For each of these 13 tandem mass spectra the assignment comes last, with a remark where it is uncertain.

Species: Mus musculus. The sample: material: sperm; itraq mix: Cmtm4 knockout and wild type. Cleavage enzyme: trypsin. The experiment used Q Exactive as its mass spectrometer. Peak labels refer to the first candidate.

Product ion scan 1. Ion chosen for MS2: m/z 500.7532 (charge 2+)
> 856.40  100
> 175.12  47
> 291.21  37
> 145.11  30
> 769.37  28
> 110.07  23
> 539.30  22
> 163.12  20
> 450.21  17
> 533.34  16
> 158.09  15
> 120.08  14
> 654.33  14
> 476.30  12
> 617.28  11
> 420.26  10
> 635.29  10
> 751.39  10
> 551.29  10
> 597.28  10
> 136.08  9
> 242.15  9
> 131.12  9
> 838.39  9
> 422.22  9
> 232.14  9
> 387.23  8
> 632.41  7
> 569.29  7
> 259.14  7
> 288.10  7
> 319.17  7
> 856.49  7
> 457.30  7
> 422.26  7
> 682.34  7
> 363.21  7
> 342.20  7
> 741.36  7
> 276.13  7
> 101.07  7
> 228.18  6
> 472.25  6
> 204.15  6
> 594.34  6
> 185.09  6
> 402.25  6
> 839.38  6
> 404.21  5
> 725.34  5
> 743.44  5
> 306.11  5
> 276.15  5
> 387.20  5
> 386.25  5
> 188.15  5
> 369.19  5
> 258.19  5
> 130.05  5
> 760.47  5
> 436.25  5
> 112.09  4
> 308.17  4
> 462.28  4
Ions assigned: y1 = 175.12 | y4 = 551.29 | y4(2+) = 276.15 | y5 = 682.34 | y6 = 769.37 | b1 = 232.14 | b2 = 319.17 | b3 = 450.21 | b4 = 597.28 | b5 = 725.34 | y1-17 = 158.09 | y2-17 = 259.14 | y3-17 = 387.20 | a1 = 204.15 | a3 = 422.22 | a4 = 569.29 | Q immonium = 101.07 | R-17 immonium = 112.09 | F immonium = 120.08 | cleaved tag = 145.11
Proposed sequence: (itraq4)-SSMFQTR (99%)
Species: Mus musculus; Measured neutral mass: 999.492 Da

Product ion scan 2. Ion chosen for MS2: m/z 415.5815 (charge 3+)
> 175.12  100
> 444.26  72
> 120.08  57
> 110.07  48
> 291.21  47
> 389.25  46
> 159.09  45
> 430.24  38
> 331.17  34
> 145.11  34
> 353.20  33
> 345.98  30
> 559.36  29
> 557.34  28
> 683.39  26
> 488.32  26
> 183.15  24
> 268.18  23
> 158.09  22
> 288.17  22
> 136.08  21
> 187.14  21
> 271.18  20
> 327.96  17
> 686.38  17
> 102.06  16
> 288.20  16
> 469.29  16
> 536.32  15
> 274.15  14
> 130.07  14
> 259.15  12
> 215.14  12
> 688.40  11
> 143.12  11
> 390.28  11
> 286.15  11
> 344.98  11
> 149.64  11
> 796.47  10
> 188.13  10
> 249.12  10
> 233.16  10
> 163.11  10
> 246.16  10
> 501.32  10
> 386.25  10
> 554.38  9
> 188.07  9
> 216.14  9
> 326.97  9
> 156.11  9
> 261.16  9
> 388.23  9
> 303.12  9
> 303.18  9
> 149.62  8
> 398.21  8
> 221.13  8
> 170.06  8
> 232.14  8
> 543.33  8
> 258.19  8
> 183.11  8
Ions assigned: y1 = 175.12 | y2 = 288.20 | y3 = 389.25 | y4 = 488.32 | y5 = 559.36 | y6 = 688.40 | b1 = 274.15 | b2 = 331.17 | b3 = 444.26 | b4 = 557.34 | b5 = 686.38 | y1-17 = 158.09 | y2-17 = 271.18 | a1 = 246.16 | a2 = 303.18 | E immonium = 102.06 | cleaved tag = 145.11
Proposed sequence: (itraq4)-EGILEAVTIR (99%)
Species: Mus musculus; Measured neutral mass: 1243.723 Da

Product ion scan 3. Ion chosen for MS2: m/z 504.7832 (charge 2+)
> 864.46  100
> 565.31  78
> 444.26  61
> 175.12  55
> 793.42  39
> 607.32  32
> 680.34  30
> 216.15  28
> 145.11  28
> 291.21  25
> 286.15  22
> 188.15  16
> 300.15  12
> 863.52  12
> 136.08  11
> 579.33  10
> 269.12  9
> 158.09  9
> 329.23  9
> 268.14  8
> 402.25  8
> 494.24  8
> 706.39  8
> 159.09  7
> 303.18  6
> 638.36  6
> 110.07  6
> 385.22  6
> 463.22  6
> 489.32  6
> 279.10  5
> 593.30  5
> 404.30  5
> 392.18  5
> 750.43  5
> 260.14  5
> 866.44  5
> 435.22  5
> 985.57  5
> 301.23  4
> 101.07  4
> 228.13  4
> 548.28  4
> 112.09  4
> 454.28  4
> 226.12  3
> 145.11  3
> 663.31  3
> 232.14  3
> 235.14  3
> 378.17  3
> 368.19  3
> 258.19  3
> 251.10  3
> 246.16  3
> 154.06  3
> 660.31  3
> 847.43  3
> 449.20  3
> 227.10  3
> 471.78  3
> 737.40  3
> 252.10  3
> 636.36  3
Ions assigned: y1 = 175.12 | y2 = 303.18 | y3 = 402.25 | y4 = 565.31 | y5 = 680.34 | y6 = 793.42 | b1 = 216.15 | b2 = 329.23 | b3 = 444.26 | b4 = 607.32 | b5 = 706.39 | y1-17 = 158.09 | y2-17 = 286.15 | y3-17 = 385.22 | y4-17 = 548.28 | y5-17 = 663.31 | a1 = 188.15 | a2 = 301.23 | a4 = 579.33 | int(VQ) = 228.13 | int(DY-28) = 251.10 | int(DY) = 279.10 | int(DYV) = 378.17 | int(IDY) = 392.18 | Q immonium = 101.07 | R-17 immonium = 112.09 | Y immonium = 136.08 | cleaved tag = 145.11
Proposed sequence: (itraq4)-AIDYVQR (99%)
Species: Mus musculus; Measured neutral mass: 1007.552 Da

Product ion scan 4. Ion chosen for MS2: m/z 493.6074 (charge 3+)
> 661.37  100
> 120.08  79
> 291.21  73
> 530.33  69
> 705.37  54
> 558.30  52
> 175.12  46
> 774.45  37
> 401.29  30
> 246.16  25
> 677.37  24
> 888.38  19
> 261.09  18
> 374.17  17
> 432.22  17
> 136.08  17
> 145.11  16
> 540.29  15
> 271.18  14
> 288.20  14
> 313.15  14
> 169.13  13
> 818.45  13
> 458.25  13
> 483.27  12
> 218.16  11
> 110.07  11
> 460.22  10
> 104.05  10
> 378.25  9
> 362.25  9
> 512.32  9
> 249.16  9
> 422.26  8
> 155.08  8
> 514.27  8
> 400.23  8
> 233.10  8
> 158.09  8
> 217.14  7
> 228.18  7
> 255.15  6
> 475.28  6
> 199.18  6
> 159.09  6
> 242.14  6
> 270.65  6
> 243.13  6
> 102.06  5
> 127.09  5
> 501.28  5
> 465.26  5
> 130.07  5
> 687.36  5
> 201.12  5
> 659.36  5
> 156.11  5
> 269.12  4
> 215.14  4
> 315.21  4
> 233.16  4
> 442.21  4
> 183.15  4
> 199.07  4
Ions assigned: y1 = 175.12 | y2 = 288.20 | y3 = 401.29 | y4 = 530.33 | y5 = 661.37 | y6 = 774.45 | b1 = 246.16 | b3 = 400.23 | b4 = 501.28 | b5 = 558.30 | b6 = 705.37 | b7 = 818.45 | y1-17 = 158.09 | y2-17 = 271.18 | y4-18 = 512.32 | b4-18 = 483.27 | b5-18 = 540.29 | b6-18 = 687.36 | a1 = 218.16 | a2 = 315.21 | a6 = 677.37 | int(PG-28) = 127.09 | int(PG) = 155.08 | int(EL-28) = 215.14 | int(ME-28) = 233.10 | int(EL) = 243.13 | int(ME) = 261.09 | int(PGTG) = 313.15 | int(LME) = 374.17 | int(PGTGF) = 460.22 | E immonium = 102.06 | M immonium = 104.05 | F immonium = 120.08 | cleaved tag = 145.11
Proposed sequence: (itraq4)-TPGTGFLMELLR (99%)
Species: Mus musculus; Measured neutral mass: 1477.800 Da

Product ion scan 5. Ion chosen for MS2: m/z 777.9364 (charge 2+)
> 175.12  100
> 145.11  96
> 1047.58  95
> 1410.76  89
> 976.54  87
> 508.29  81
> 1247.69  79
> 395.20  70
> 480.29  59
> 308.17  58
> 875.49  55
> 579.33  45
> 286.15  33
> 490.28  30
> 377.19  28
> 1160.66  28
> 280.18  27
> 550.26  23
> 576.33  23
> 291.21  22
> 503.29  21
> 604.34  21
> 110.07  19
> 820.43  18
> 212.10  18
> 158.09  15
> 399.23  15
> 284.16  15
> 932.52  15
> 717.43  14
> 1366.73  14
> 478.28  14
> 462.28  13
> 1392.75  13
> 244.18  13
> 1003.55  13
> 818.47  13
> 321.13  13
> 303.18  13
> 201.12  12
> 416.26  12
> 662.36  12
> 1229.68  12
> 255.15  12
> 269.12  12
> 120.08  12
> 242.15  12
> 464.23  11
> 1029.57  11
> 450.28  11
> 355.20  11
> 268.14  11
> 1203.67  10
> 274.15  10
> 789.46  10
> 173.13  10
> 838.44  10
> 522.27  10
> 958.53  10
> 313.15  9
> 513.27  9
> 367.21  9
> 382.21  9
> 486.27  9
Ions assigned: y1 = 175.12 | y2 = 303.18 | y3 = 416.26 | y4 = 503.29 | y5 = 604.34 | y6 = 717.43 | y7 = 818.47 | y8 = 875.49 | y9 = 976.54 | y10 = 1047.58 | y11 = 1160.66 | y12 = 1247.69 | b1 = 308.17 | b2 = 395.20 | b3 = 508.29 | b4 = 579.33 | b7 = 838.44 | y1-17 = 158.09 | y2-17 = 286.15 | y3-17 = 399.23 | y4-17 = 486.27 | y9-18 = 958.53 | y10-18 = 1029.57 | y12-18 = 1229.68 | b2-18 = 377.19 | b3-18 = 490.28 | b5-18 = 662.36 | b7-18 = 820.43 | a1 = 280.18 | a2 = 367.21 | a3 = 480.29 | int(SL-28) = 173.13 | int(SL) = 201.12 | int(LQ) = 242.15 | cleaved tag = 145.11
Proposed sequence: (itraq4)-YSLATGTITSLQR (99%)
Species: Mus musculus; Measured neutral mass: 1553.858 Da

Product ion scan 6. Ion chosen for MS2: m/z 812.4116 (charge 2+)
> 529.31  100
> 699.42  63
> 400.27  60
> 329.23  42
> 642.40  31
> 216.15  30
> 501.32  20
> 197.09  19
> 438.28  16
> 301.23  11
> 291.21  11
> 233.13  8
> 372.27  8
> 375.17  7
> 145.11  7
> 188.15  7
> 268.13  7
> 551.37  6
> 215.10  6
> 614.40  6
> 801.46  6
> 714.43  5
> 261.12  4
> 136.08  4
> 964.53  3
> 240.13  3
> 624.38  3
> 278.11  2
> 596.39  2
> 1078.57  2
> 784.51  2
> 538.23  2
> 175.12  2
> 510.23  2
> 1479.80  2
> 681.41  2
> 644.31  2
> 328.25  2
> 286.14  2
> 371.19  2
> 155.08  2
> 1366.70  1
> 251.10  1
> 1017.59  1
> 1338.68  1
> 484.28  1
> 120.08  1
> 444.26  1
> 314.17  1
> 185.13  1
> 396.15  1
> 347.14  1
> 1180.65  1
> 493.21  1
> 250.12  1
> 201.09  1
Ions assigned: y1 = 291.21 | y2 = 438.28 | y3 = 551.37 | y4 = 714.43 | y5 = 801.46 | y6 = 964.53 | y7 = 1078.57 | y9 = 1338.68 | b2 = 215.10 | b3 = 286.14 | b2-18 = 197.09 | b3-18 = 268.13 | F immonium = 120.08 | Y immonium = 136.08 | cleaved tag = 145.11
Proposed sequence: (ac)-ATAPYNYSYIFK(itraq4) (99%)
Species: Mus musculus; Measured neutral mass: 1622.809 Da

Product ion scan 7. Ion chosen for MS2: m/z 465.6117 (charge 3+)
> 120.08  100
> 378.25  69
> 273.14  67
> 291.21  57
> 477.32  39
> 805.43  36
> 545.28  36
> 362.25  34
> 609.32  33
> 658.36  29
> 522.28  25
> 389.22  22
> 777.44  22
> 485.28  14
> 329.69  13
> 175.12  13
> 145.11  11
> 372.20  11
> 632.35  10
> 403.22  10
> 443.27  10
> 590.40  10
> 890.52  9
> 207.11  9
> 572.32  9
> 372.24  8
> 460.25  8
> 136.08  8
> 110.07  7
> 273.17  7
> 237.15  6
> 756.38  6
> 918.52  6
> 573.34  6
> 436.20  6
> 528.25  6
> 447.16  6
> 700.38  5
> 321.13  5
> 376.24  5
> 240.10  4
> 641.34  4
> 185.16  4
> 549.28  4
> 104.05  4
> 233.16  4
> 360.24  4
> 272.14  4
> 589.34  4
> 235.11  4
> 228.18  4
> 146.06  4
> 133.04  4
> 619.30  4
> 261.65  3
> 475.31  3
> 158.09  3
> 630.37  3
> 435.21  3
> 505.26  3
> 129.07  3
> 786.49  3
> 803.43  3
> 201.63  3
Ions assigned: y1 = 291.21 | y2 = 378.25 | y3 = 477.32 | y4 = 590.40 | b3 = 545.28 | b3(2+) = 273.14 | b4 = 658.36 | b4(2+) = 329.69 | b5 = 805.43 | b5(2+) = 403.22 | b6 = 918.52 | y2-18 = 360.24 | b3-17 = 528.25 | b4-17 = 641.34 | a4 = 630.37 | a5 = 777.44 | a6 = 890.52 | F immonium = 120.08 | cleaved tag = 145.11
Proposed sequence: (itraq4)-REDLFIVSK(itraq4) (99%)
Measured neutral mass: 1393.813 Da

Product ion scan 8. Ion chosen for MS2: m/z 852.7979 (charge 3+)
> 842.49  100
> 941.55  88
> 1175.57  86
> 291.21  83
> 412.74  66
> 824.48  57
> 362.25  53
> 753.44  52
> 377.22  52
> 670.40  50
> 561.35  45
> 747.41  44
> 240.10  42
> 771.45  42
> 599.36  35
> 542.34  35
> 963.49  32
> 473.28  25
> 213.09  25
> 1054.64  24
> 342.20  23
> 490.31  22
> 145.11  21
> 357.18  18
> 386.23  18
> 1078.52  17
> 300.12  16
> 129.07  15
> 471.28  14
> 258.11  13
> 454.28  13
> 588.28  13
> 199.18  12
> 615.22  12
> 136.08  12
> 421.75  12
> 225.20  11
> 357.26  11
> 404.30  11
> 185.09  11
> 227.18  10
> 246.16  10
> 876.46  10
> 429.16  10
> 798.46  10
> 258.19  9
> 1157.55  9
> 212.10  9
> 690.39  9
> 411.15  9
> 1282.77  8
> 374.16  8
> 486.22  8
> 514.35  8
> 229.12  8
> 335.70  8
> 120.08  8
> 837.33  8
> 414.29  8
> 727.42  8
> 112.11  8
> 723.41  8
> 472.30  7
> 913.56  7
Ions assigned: y1 = 291.21 | y2 = 362.25 | y3 = 490.31 | y4 = 561.35 | y5 = 690.39 | y6 = 747.41 | y7 = 876.46 | y8 = 963.49 | y9 = 1078.52 | y10 = 1175.57 | y10(2+) = 588.28 | b1 = 258.19 | b2 = 357.26 | b3 = 414.29 | b4 = 542.34 | b5 = 599.36 | b6 = 670.40 | b7 = 771.45 | b8 = 842.49 | b9 = 941.55 | b10 = 1054.64 | y3-18 = 472.30 | y3-17 = 473.28 | y10-18 = 1157.55 | b7-18 = 753.44 | b8-18 = 824.48 | a4 = 514.35 | a9 = 913.56 | int(GA) = 129.07 | int(PD-28) = 185.09 | int(LL-28) = 199.18 | int(PD) = 213.09 | int(LL) = 227.18 | int(LD) = 229.12 | int(GEA-18) = 240.10 | int(GEA) = 258.11 | int(PDS) = 300.12 | int(LLD) = 342.20 | int(PDSE) = 429.16 | int(PDSEGE) = 615.22 | cleaved tag = 145.11
Proposed sequence: (itraq4)-LVGQGATAVLLDVPDSEGEAQAK(itraq4) (99%)
Species: Mus musculus; Measured neutral mass: 2555.372 Da

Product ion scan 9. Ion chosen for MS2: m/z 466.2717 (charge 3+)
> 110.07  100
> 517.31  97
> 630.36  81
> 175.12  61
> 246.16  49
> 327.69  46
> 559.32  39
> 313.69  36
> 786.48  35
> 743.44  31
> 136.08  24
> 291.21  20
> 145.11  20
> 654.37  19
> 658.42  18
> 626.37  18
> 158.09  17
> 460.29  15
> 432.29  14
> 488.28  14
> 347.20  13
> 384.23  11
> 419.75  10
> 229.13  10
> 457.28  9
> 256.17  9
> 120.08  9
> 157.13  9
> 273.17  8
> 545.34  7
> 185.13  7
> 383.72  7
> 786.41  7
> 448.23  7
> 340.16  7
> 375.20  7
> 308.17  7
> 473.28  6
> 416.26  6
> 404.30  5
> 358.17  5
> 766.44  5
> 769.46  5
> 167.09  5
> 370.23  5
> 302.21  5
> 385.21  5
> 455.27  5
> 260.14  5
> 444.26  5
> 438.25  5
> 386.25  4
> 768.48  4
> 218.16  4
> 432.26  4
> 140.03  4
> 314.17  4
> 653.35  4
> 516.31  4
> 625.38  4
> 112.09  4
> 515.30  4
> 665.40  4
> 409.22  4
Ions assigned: y1 = 175.12 | y3 = 375.20 | y4 = 488.28 | y5 = 559.32 | y6 = 630.36 | y7 = 743.44 | b1 = 246.16 | b2 = 347.20 | b3 = 460.29 | b4 = 517.31 | b5 = 654.37 | b5(2+) = 327.69 | b6(2+) = 384.23 | b7(2+) = 419.75 | b8(2+) = 455.27 | y1-17 = 158.09 | y2-17 = 229.13 | y3-17 = 358.17 | a1 = 218.16 | a3 = 432.29 | a5 = 626.37 | int(LA-28) = 157.13 | int(LA) = 185.13 | int(LAA) = 256.17 | int(LGH) = 308.17 | int(AIE) = 314.17 | int(AAIE) = 385.21 | int(TLGH) = 409.22 | H immonium = 110.07 | R-17 immonium = 112.09 | cleaved tag = 145.11
Proposed sequence: (itraq4)-TTLGHLAAIEAR (99%)
Species: Mus musculus; Measured neutral mass: 1395.793 Da

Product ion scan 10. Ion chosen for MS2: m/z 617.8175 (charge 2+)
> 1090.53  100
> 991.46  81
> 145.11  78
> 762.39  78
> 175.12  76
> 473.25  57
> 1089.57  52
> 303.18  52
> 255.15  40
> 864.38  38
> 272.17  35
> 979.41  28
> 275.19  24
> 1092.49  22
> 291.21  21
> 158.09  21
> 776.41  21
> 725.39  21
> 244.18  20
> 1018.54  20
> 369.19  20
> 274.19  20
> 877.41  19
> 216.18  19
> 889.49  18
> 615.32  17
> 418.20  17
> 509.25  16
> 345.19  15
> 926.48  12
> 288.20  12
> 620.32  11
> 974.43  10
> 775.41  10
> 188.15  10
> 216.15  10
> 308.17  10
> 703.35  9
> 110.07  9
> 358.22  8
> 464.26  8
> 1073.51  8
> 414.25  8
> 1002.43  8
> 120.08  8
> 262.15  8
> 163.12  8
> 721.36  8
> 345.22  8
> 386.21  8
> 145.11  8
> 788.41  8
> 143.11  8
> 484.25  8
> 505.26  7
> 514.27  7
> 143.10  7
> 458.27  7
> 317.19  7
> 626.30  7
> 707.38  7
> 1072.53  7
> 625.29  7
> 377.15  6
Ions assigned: y1 = 175.12 | y2 = 272.17 | y3 = 386.21 | y4 = 514.27 | y5 = 615.32 | y6 = 762.39 | y7 = 877.41 | y8 = 991.46 | b1 = 244.18 | b2 = 358.22 | b3 = 473.25 | b4 = 620.32 | b5 = 721.36 | y1-17 = 158.09 | y2-17 = 255.15 | y3-17 = 369.19 | y8-17 = 974.43 | b5-18 = 703.35 | a1 = 216.18 | int(NDF) = 377.15 | F immonium = 120.08 | cleaved tag = 145.11
Proposed sequence: (itraq4)-VNDFTQNPR (99%)
Species: Mus musculus; Measured neutral mass: 1233.620 Da

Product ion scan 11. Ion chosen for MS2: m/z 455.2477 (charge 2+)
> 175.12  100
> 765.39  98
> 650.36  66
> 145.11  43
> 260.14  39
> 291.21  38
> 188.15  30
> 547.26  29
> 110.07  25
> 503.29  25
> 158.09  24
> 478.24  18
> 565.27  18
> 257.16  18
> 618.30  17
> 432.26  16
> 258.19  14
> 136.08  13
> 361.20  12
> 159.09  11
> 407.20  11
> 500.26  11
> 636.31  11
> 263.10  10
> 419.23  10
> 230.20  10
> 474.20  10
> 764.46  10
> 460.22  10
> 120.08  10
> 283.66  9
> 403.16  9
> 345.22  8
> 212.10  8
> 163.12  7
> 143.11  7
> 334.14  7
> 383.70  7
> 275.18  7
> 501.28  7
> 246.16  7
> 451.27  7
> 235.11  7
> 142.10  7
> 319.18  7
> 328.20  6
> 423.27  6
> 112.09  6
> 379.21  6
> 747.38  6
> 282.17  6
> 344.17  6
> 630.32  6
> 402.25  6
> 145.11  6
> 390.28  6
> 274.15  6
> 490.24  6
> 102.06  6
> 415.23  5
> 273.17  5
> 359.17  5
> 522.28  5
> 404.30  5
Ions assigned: y1 = 175.12 | y3 = 345.22 | y4 = 432.26 | y6 = 650.36 | b1 = 260.14 | b3 = 478.24 | b4 = 565.27 | y1-17 = 158.09 | y3-17 = 328.20 | y4-17 = 415.23 | b4-18 = 547.26 | int(AFSL) = 419.23 | R-17 immonium = 112.09 | F immonium = 120.08 | cleaved tag = 145.11
Proposed sequence: (itraq4)-DAFSLGR (70%); else (itraq4)-DFASLGR (10%); else other (20%)
Measured neutral mass: 908.481 Da

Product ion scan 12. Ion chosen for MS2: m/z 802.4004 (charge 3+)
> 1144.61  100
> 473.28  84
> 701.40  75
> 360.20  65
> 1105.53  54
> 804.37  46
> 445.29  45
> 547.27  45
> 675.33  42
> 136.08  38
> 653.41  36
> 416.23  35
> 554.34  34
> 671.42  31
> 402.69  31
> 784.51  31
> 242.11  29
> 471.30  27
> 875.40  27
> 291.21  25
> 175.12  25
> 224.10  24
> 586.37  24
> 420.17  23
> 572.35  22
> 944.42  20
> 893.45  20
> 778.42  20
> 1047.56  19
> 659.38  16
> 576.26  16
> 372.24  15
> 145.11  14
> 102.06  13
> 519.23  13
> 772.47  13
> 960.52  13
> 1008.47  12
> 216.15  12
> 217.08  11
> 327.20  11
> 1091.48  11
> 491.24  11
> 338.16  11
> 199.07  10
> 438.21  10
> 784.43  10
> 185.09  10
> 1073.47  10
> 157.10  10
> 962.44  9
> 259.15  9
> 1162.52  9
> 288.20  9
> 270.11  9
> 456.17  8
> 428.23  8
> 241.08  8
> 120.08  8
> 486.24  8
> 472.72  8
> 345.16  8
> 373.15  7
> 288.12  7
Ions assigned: y1 = 175.12 | y3 = 360.20 | y4 = 473.28 | y5 = 572.35 | y6 = 659.38 | y7 = 772.47 | y9 = 960.52 | y10 = 1047.56 | y11 = 1144.61 | b1 = 216.15 | b3 = 416.23 | b4 = 547.27 | b5 = 675.33 | b6 = 804.37 | b7 = 875.40 | b8 = 962.44 | b9 = 1091.48 | b10 = 1162.52 | b8-18 = 944.42 | b9-18 = 1073.47 | int(PS-28) = 157.10 | int(PS) = 185.09 | int(SE-18) = 199.07 | int(SE) = 217.08 | int(PSG-18) = 224.10 | int(PSG) = 242.11 | int(EAS-18) = 270.11 | int(EAS) = 288.12 | int(PSGM) = 373.15 | int(PSGML) = 486.24 | E immonium = 102.06 | cleaved tag = 145.11
Proposed sequence: (itraq4)-AEAMQEASEAVPSGMLSVLGQR (99%)
Species: Mus musculus; Measured neutral mass: 2404.179 Da

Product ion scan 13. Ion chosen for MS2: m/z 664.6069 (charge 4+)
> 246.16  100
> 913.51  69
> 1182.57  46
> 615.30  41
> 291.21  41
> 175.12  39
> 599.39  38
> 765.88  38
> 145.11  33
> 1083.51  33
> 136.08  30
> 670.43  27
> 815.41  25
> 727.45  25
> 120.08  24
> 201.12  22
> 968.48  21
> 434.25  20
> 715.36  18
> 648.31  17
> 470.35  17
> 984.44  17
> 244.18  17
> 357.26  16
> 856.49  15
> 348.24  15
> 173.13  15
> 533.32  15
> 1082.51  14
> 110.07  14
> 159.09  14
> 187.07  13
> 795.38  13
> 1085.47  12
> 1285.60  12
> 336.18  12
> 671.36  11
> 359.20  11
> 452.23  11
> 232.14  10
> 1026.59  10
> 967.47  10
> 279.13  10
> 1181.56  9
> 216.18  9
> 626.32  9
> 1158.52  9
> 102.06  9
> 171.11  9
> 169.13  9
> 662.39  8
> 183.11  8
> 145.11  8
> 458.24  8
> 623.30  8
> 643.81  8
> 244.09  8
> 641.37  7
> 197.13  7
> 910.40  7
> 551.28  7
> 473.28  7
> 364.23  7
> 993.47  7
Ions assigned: y1 = 175.12 | y2 = 246.16 | y4 = 458.24 | y6 = 671.36 | y6(2+) = 336.18 | y12(2+) = 615.30 | y14(2+) = 715.36 | y15(2+) = 765.88 | y16(2+) = 815.41 | b1 = 244.18 | b2 = 357.26 | b3 = 470.35 | b4 = 599.39 | b5 = 670.43 | b6 = 727.45 | b7 = 856.49 | b8 = 913.51 | b9 = 1026.59 | a1 = 216.18 | int(GL) = 171.11 | int(VT-28) = 173.13 | int(VT-18) = 183.11 | int(GE) = 187.07 | int(VT) = 201.12 | int(GEG) = 244.09 | E immonium = 102.06 | cleaved tag = 145.11
Proposed sequence: (itraq4)-VLLEAGEGLVTVTPTTGSDGRPDAR (99%)
Species: Mus musculus; Measured neutral mass: 2654.398 Da